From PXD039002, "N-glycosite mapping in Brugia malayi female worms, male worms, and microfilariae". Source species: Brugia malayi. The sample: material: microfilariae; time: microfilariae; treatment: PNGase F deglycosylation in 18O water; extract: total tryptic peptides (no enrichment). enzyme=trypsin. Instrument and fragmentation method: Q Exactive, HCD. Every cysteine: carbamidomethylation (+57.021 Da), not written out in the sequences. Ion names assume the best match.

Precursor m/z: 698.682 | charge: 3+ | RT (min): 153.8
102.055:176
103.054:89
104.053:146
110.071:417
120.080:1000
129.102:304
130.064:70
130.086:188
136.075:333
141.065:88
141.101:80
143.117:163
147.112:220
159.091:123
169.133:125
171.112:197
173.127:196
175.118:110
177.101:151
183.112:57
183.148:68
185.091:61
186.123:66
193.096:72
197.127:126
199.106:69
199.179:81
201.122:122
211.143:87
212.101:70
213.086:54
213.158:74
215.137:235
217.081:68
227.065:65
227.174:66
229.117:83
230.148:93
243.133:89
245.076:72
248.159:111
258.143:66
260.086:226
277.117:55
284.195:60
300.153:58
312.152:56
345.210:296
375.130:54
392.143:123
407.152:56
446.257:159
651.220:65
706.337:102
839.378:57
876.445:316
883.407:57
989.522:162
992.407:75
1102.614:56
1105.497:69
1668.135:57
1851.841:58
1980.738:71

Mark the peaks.
147.112,y1
248.159,y2
345.210,y3
446.257,y4
706.337,y6
876.445,y8
989.522,y9
1102.614,y10
243.133,b2
992.407,b9
1105.497,b10
129.102,y1-H2O
130.086,y1-NH3
230.148,y2-H2O
312.152,b3-H2O
102.055,a1
215.137,a2
143.117,int IG-CO
171.112,int IG
173.127,int LS-CO
183.112,int LS-H2O
199.106,int TP
199.179,int II-CO
201.122,int LS
213.158,int VI
217.081,int ED-CO
227.065,int ED-H2O
227.174,int II
245.076,int ED
258.143,int LSG
260.086,int SGD
277.117,int FE
284.195,int IIG
300.153,int TPT
392.143,int DFE
407.152,int SGDF
104.053,imm M
120.080,imm F

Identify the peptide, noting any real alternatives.
ELSGDFEDVIIGLMETPTK
Reliability: confident

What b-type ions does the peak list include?
b2, b9 and b10.